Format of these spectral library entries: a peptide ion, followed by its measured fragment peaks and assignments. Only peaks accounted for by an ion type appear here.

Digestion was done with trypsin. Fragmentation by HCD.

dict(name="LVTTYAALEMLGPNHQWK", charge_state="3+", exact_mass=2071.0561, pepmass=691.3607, x=[185.16,213.16,809.40,829.41,866.43,930.46,979.51,1110.55,1239.59,1352.68,1423.71], ab=[100,40,32,17,89,22,36,33,33,23,17], ann=["a2+","b2+","y6+","y14++","y7+","y16++","y8+","y9+","y10+","y11+","y12+"])
Reliability: very high

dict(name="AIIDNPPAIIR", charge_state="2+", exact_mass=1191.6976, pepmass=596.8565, x=[157.13,175.12,185.13,333.72,343.16,569.38,666.43,780.47,895.50,1008.58], ab=[37,11,31,19,8,27,100,44,56,33], ann=["a2+","y1+","b2+","y6++","int IDN","y5+","y6+","y7+","y8+","y9+"])
Reliability: very high

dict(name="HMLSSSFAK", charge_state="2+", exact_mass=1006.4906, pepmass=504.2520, x=[110.07,120.08,129.10,130.09,147.11,201.12,218.15,241.11,269.11,364.18,365.22,382.19,539.28,625.28,626.31,643.29,739.40,772.34,790.35,861.39,870.44], ab=[21,7,12,5,9,100,6,5,15,4,3,2,2,5,7,4,23,3,3,2,17], ann=["imm. H","imm. F","y1-H2O+","y1-NH3+","y1+","y2-NH3+","y2+","a2+","b2+","b3-H2O+","y3+","b3+","y5+","b6-H2O+","y6+","b6+","y7+","b7-H2O+","b7+","b8+","y8+"])
Reliability: very high

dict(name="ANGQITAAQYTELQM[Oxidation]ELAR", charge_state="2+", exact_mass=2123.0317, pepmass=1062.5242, x=[175.12,186.09,243.11,246.16,299.17,300.13,353.16,354.14,359.24,371.17,456.26,466.24,467.22,484.25,488.28,567.29,568.27,585.30,635.32,638.33,639.31,656.34,699.38,709.36,710.35,727.37,763.38,812.46,838.41,855.43,876.46,941.50,1005.50,1042.55,1106.55,1205.61,1269.61,1333.67,1379.66,1380.65,1397.67,1404.71,1451.69,1468.71,1475.74,1539.74,1576.79,1622.77,1623.77,1640.79,1689.88,1753.87], ab=[14,30,19,14,6,23,23,34,12,40,10,7,16,23,11,9,10,9,16,14,12,15,12,8,9,12,28,11,6,6,26,12,23,30,58,49,78,44,6,12,75,65,6,95,38,62,69,8,8,100,17,20], ann=["y1+","b2+","b3+","y2+","int GQI","int NGQ","b4-H2O+","b4-NH3+","y3+","b4+","a5+","b5-H2O+","b5-NH3+","b5+","y4+","b6-H2O+","b6-NH3+","b6+","y5+","b7-H2O+","b7-NH3+","b7+","a8+","b8-H2O+","b8-NH3+","b8+","y6+","y7-CH4SO+","b9-NH3+","b9+","y7+","y8-CH4SO+","y8+","y9-CH4SO+","y9+","y10-CH4SO+","y10+","y11-CH4SO+","y11-H2O+","y11-NH3+","y11+","y12-CH4SO+","y12-NH3+","y12+","y13-CH4SO+","y13+","y14-CH4SO+","y14-H2O+","y14-NH3+","y14+","y15-CH4SO+","y15+"])
Reliability: very high